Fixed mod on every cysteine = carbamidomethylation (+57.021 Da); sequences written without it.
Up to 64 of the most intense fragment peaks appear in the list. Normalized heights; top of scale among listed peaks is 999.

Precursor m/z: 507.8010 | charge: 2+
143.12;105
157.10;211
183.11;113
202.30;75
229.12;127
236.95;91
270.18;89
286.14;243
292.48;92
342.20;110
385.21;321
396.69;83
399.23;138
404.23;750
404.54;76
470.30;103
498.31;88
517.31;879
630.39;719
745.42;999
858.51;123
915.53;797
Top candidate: VGLDLITAGR (0.99)
PTMs: none
Monoisotopic mass: 1013.5869 Da
Precursor error: +0.5 ppm
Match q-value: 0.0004
From protein: Eukaryotic translation initiation factor 3 subunit F (BV898_17933, A0A9X6NIV9)
Location: 202-211
Order not shown by the fragments: T7-R10
Fragment assignments: 157.10 = b(2), 229.12 = internal LD, 270.18 = b(3), 286.14 = internal GLD, 342.20 = internal LDL, 385.21 = b(4), 399.23 = internal GLDL, 404.23 = y(4), 517.31 = y(5), 630.39 = y(6), 745.42 = y(7), 858.51 = y(8), 915.53 = y(9)

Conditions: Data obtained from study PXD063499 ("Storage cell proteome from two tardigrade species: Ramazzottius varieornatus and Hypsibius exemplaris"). Species listed for the study: Ramazzottius varieornatus and Hypsibius exemplaris. The sample: material: storage cells; treatment: starved 48 h. The protease here was trypsin. These are HCD spectra acquired on Orbitrap Exploris 480.